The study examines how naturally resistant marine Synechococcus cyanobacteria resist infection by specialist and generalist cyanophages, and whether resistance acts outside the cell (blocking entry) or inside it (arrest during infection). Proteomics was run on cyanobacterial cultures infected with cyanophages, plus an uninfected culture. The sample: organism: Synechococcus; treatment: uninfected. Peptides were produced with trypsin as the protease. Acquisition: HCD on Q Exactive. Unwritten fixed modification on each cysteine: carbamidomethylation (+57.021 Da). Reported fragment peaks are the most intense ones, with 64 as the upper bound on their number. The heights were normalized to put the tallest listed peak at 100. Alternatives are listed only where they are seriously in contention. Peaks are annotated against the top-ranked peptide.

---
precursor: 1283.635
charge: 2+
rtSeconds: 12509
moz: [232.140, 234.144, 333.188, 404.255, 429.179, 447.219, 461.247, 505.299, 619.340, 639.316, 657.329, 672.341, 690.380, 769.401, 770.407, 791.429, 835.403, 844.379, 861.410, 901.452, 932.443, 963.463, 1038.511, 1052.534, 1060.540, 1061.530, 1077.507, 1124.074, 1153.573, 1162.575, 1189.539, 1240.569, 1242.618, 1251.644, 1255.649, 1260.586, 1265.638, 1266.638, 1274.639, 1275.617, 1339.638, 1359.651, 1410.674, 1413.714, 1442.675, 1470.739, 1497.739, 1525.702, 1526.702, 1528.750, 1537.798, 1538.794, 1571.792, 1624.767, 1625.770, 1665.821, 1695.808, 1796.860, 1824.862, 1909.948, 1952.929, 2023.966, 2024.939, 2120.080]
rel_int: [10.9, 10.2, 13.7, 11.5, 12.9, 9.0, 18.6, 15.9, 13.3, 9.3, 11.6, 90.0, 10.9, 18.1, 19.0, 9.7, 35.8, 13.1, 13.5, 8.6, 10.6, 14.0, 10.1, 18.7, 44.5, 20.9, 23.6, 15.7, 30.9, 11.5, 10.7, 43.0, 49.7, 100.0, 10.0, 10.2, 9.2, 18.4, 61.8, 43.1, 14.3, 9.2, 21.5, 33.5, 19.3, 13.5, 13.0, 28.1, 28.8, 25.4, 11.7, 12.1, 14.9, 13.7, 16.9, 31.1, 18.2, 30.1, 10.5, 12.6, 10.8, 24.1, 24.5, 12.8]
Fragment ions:
m/z 234.14: y2
m/z 404.26: y4
m/z 505.30: y5
m/z 619.34: y6
m/z 690.38: y7
m/z 791.43: y8
m/z 1052.53: y11
m/z 1153.57: y12
m/z 1528.75: y15
m/z 1665.82: y16
m/z 1796.86: y17
m/z 1909.95: y18
m/z 2120.08: y20
m/z 1060.54: y20²⁺
m/z 1162.58: y22²⁺
m/z 657.33: b6
m/z 770.41: b7
m/z 901.45: b8
m/z 1038.51: b9
m/z 429.18: b4-H2O
m/z 639.32: b6-H2O
m/z 1251.64: precursor-CH4SO²⁺
m/z 1274.64: precursor-H2O²⁺
Interpretation: ELGM[+15.9949]PIIMHDFITGGFTANTGLSK
Assignment confidence: almost certain
Modified residues: oxidation on M4
Molecular formula: C114H180N28O35S2
Theoretical neutral mass: 2565.2607 Da
Explained intensity: 38%
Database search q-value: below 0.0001
Neutral mass: 2565.255 Da
Stretches of unproven order: E1-L2, G3-M4, P5-I6, D10-I12, G14-F16, G21-L22, S23-K24